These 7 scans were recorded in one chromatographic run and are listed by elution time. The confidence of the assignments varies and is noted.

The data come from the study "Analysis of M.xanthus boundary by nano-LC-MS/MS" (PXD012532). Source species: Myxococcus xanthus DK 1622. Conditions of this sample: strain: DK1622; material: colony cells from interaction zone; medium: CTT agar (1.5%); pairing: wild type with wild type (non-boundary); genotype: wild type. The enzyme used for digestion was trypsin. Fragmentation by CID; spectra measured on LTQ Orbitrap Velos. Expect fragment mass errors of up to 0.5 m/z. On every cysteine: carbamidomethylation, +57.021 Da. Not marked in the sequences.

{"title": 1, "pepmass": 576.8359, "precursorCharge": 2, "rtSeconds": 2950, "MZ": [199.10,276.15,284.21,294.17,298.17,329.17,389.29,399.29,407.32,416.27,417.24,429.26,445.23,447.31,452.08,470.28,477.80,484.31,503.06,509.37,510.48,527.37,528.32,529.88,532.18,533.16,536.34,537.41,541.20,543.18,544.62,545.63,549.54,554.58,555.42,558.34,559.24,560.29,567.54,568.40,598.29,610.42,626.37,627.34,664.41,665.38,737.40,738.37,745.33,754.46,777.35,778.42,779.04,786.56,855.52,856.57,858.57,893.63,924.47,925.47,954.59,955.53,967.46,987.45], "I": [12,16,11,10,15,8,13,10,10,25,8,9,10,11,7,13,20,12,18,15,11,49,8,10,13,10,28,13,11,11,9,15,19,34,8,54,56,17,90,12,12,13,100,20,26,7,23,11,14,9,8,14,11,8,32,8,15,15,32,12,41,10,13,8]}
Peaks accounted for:
- 199.10: b2
- 298.17: b3
- 399.29: b4
- 416.27: y4
- 417.24: y4 isotope
- 477.80: y9++
- 509.37: b5-H2O
- 527.37: b5
- 528.32: b5 isotope
- 567.54: precursor-H2O++
- 626.37: y6
- 627.34: y6 isotope
- 737.40: b7 or y7-NH3
- 754.46: y7
- 855.52: y8
- 856.57: y8 isotope
- 954.59: y9
- 955.53: y9 isotope
Proposed sequence: VVVTQPLPDGK
Certainty: high
Molecular formula: C52H89N13O16
From protein: Lipoprotein (MXAN_6521, Q1CY79)
Position in protein: 41-51

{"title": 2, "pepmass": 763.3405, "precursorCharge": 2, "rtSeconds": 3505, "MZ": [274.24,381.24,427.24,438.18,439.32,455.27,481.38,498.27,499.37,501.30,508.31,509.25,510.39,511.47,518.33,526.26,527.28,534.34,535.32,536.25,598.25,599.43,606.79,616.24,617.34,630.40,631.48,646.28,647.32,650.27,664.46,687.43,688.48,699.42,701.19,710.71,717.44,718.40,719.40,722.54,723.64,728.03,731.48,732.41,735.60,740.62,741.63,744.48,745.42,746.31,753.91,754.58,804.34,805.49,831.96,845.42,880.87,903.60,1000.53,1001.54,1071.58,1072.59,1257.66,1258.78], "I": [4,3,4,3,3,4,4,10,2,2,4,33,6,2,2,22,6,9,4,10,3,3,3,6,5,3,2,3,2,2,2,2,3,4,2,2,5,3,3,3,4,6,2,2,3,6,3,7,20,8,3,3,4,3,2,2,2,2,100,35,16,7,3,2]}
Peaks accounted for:
- 427.24: a4
- 438.18: b4-NH3
- 455.27: b4
- 498.27: a5
- 508.31: b5-H2O
- 509.25: b5-NH3
- 510.39: b5-NH3 isotope
- 526.26: b5
- 527.28: b5 isotope
- 536.25: y11++
- 646.28: y6
- 699.42: y7-H2O
- 717.44: y7
- 722.54: b7
- 804.34: y8
- 903.60: y9
- 1000.53: y10
- 1001.54: y10 isotope
- 1071.58: y11
- 1072.59: y11 isotope
- 1257.66: y12
- 1258.78: y12 isotope
Proposed sequence: GPNWAPVSACATSAH
Certainty: high
Molecular formula: C65H96N20O21S
From protein: 3-oxoacyl-[acyl-carrier-protein] synthase 2 (fabF, Q1D343)
Position in protein: 160-174

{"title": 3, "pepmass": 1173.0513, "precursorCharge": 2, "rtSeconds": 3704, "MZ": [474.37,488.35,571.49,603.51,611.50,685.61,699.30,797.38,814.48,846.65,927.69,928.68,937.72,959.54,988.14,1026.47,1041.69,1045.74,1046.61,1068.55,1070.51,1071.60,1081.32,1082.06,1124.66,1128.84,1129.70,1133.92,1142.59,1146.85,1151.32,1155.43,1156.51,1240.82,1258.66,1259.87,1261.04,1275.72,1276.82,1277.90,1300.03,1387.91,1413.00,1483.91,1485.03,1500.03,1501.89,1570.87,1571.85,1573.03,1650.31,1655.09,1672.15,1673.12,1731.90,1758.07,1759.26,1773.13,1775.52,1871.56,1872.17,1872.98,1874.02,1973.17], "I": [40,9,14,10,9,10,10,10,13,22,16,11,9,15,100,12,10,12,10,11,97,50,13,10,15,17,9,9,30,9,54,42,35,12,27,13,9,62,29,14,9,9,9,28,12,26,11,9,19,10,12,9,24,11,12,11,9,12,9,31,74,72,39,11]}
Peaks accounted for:
- 474.37: y4
- 571.49: y5-H2O
- 846.65: y8
- 937.72: y18++
- 959.54: y9
- 988.14: y19++
- 1045.74: y20++
- 1070.51: b11
- 1071.60: b11 isotope
- 1081.32: y21++
- 1128.84: y22-H2O++
- 1275.72: y12
- 1276.82: y12 isotope
- 1413.00: y13
- 1483.91: y14
- 1485.03: y14 isotope
- 1500.03: b15
- 1570.87: y15
- 1672.15: y16
- 1673.12: y16 isotope
- 1773.13: y17
- 1872.17: b19
- 1872.98: b19 isotope
- 1874.02: y18
- 1973.17: b20
Proposed sequence: AIADTTTTSADQTSLGSLDTEPK plus a sodium ion in place of a proton (+21.982 Da), site not determined
Certainty: fairly high

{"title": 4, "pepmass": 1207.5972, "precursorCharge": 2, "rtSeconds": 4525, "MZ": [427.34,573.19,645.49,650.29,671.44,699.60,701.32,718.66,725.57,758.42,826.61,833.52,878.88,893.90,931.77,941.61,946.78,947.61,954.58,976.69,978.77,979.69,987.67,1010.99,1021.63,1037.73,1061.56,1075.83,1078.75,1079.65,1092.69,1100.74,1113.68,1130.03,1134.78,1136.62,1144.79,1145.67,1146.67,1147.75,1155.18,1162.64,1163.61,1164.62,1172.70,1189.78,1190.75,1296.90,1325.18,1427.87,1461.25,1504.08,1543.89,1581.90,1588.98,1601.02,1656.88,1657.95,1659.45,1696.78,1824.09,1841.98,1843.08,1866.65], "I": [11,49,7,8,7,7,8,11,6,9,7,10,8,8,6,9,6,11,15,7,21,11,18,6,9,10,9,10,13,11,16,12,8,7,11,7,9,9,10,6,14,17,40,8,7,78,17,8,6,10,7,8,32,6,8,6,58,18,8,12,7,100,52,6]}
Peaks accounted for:
- 573.19: y6
- 701.32: y7
- 758.42: y8
- 833.52: b8
- 1113.68: y11
- 1134.78: b22++
- 1543.89: b15
- 1581.90: y16
- 1656.88: b16
- 1657.95: b16 isotope
- 1824.09: b18-H2O
- 1841.98: b18
- 1843.08: b18 isotope
Proposed sequence: IQYGGSVKPDNAAELLGQPDVDGA
Certainty: fairly high
Molecular formula: C104H164N28O38
From protein: Triosephosphate isomerase (tpiA, Q1D8I9)
Position in protein: 213-236

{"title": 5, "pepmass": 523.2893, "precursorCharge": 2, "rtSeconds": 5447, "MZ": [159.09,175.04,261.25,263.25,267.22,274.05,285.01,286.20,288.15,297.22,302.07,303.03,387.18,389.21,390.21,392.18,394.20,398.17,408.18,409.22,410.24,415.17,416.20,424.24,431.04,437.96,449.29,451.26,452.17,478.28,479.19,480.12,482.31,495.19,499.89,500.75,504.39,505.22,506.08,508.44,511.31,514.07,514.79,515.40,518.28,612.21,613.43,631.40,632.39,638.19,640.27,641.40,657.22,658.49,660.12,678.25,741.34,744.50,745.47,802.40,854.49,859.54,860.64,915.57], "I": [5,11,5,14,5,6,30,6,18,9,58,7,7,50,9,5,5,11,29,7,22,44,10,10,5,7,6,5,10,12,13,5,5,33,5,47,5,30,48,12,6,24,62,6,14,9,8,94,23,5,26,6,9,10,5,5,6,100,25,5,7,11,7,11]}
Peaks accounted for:
- 175.04: y1
- 274.05: a2
- 288.15: y2
- 302.07: b2
- 387.18: a3
- 389.21: y3
- 390.21: y3 isotope
- 398.17: b3-NH3
- 415.17: b3
- 416.20: b3 isotope
- 514.07: precursor-H2O++
- 518.28: y4
- 631.40: y5
- 632.39: y5 isotope
- 657.22: b5
- 744.50: y6
- 745.47: y6 isotope
- 859.54: y7
- 860.64: y7 isotope
Proposed sequence: WDILETLR
Certainty: high
Molecular formula: C48H76N12O14
From protein: DUF1302 domain-containing protein (MXAN_2659, Q1D8Z5)
Position in protein: 215-222

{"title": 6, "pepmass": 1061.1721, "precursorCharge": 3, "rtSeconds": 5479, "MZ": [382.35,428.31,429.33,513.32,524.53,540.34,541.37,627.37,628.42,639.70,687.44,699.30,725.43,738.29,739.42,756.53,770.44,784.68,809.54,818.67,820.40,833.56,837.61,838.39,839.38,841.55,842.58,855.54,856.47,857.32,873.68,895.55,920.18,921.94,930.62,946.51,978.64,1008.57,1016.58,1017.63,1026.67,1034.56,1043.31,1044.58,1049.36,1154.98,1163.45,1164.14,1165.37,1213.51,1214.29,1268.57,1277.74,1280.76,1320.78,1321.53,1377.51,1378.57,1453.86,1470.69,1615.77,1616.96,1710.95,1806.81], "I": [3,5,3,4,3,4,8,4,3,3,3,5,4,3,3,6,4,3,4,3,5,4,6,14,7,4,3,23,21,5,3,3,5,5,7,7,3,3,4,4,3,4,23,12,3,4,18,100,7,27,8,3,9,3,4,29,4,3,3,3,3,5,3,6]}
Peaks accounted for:
- 428.31: b4
- 540.34: y4
- 541.37: b5
- 739.42: b7-NH3
- 756.53: b7
- 784.68: b14++
- 838.39: b8-NH3
- 839.38: b8-NH3 isotope
- 855.54: b8
- 921.94: y15++
- 1164.14: y19++
- 1213.51: y20++
- 1277.74: y21++
- 1321.53: b23++ or y22++
- 1470.69: b13
Proposed sequence: ANELLSQVPNSWMPQQFENEAN(deam)IEVHR
Certainty: low
Competing matches: ANELLSQVPNSWMPQQFEN(deam)EANIEVHR - very low; ANELLSQVPNSWMPQQ(deam)FENEANIEVHR - very low; ANELLSQVPNSWMPQ(deam)QFENEANIEVHR - very low
These differ only in where the modification sits.
From protein: Cysteine synthase (cysK, Q1DC00)
Position in protein: 127-153

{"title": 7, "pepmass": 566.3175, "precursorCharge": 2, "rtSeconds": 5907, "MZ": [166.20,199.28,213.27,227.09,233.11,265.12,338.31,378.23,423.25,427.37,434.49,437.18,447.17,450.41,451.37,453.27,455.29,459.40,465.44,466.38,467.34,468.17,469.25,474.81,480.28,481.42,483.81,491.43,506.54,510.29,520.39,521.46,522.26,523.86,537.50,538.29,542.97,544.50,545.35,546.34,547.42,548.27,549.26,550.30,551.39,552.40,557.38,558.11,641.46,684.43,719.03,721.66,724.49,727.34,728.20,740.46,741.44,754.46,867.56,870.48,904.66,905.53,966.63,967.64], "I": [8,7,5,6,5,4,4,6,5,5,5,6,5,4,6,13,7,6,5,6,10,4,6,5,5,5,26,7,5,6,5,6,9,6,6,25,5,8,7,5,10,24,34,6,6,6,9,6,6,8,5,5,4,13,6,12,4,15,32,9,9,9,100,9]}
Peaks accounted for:
- 166.20: y1
- 199.28: a2
- 378.23: y3
- 491.43: y4
- 557.38: precursor-H2O++
- 641.46: b6
- 754.46: b7
- 867.56: b8
- 905.53: y8
- 966.63: b9
- 967.64: b9 isotope
Proposed sequence: LLPDSDILVF
Certainty: high
Molecular formula: C54H86N10O16
From protein: Adventurous gliding motility protein CglE (MXAN_4866, Q1D2U9)
Position in protein: 157-166